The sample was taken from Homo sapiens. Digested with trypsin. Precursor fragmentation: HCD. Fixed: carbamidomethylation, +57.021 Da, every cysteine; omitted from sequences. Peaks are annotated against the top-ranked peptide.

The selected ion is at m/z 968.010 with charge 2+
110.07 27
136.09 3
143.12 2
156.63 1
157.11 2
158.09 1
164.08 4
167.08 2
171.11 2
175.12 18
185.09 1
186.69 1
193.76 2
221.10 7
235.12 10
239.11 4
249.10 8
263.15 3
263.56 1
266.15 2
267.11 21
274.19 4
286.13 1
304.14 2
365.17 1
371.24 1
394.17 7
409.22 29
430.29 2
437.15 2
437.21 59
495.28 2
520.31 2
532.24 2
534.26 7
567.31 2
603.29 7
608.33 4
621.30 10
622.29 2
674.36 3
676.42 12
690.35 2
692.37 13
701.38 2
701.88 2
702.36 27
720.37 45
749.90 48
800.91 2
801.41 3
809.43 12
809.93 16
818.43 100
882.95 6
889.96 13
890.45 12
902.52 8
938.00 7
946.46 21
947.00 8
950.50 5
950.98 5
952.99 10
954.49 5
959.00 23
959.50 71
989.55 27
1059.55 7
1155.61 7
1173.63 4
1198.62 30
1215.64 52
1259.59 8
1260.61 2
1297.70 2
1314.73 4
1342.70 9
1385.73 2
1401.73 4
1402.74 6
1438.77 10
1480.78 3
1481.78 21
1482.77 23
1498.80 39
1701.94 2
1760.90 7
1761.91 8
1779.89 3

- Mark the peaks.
  110.07 imm H, 143.12 a2, 157.11 y1-H2O, 158.09 y1-NH3, 167.08 PS-H2O internal, 171.11 b2, 175.12 y1, 185.09 PS internal, 235.12 HP internal, 239.11 EH-CO internal, 249.10 EH-H2O internal, 267.11 EH internal, 274.19 y2, 409.22 b8^2, 430.29 y3, 437.21 b4, 495.28 y8^2, 534.26 b5, 603.29 b6-H2O, 608.33 y10^2, 621.30 b6, 676.42 y5, 692.37 y12-H2O^2, 701.38 y12^2, 701.88 y12^2 M+1, 702.36 b7-H2O, 720.37 b7, 749.90 y13^2, 809.43 y14-H2O^2, 809.93 y14-NH3^2, 818.43 y14^2, 882.95 y15^2, 902.52 y7, 946.46 b9, 959.00 parent-H2O^2, 959.50 parent-NH3^2, 989.55 y8, 1198.62 y10-NH3, 1215.64 y10, 1259.59 b12, 1297.70 y11-NH3, 1401.73 y12, 1480.78 y13-H2O, 1481.78 y13-NH3, 1482.77 y13-NH3 M+1, 1498.80 y13, 1760.90 b16, 1761.91 b16 M+1

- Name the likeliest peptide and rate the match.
  AVEHPSVPESPEFVRVR
Match confidence: 99%

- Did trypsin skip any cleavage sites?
  1 missed, following R15.

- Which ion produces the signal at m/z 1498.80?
  What appears at m/z 1498.80 is y13, namely the last 13 residues (PSVPESPEFVRVR), charge 1+.

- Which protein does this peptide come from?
  StAR-related lipid transfer protein 7, mitochondrial (STARD7, Q9NQZ5), residues 249 to 265.